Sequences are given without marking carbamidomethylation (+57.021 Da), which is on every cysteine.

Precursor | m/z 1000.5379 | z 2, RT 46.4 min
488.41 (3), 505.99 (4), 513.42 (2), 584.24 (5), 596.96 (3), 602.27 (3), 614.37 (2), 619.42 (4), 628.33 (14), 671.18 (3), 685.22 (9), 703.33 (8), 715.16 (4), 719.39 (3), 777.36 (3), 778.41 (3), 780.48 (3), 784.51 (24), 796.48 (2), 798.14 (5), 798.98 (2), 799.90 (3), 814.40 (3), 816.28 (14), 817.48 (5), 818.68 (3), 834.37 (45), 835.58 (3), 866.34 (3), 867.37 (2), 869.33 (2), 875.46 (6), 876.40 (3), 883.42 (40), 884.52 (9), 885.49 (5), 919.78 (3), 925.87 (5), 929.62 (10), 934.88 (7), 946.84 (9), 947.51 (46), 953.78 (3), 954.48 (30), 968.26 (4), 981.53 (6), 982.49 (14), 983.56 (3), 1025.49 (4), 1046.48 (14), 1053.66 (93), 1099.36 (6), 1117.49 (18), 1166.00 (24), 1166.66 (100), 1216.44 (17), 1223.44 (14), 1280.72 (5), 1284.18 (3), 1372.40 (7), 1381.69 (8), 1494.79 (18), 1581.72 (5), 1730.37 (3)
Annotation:
619.42	y6
777.36	y8 +GT
834.37	y9 +G
947.51	y10 +I
1046.48	y11 +V
1117.49	y12 +A
1216.44	y13 +V
513.42	b4
628.33	b5 +D
685.22	b6 +G
784.51	b7 +V
883.42	b8 +V
954.48	b9 +A
1053.66	b10 +V
1166.66	b11 +I
1223.44	b12 +G
1280.72	b13 +G
1381.69	b14 +T
1494.79	b15 +L
1581.72	b16 +S
703.33	y7-17
816.28	y9-18
866.34	b8-17
1025.49	a10
884.52	b8 iso1
Rank 1: LRDQDGVVAVIGGTLSGETL, 99%
Modified residues: none | Formula: C85H146N24O31 | Calculated mass: 1999.0586 Da | Mass error: +1.3 ppm | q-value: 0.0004 | Residues the ladder does not order: L1-Q4, G17-L20

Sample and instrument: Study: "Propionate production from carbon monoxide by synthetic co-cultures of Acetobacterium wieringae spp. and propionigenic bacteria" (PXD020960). The study's record names Acetobacterium wieringae and Anaerotignum neopropionicum DSM 3847. Conditions of this sample: strain: Acetobacterium wieringae strain JM + Anaerotignum neopropionicum DSM 3847; material: cell pellet; treatment: carbon monoxide with 20 mM acetate; medium: basal medium with 1 mM formate, 0.1 g/L yeast extract, 20 mM acetate, CO/N2/CO2 (50:30:20) headspace; time: day 15; extract: SDS lysate, in-gel trypsin digest; fraction: gel slice 2. Enzyme: trypsin. The instrument in this experiment was LTQ Orbitrap; ions were fragmented by CID. MS2 resolution: low (0.5 m/z tolerance).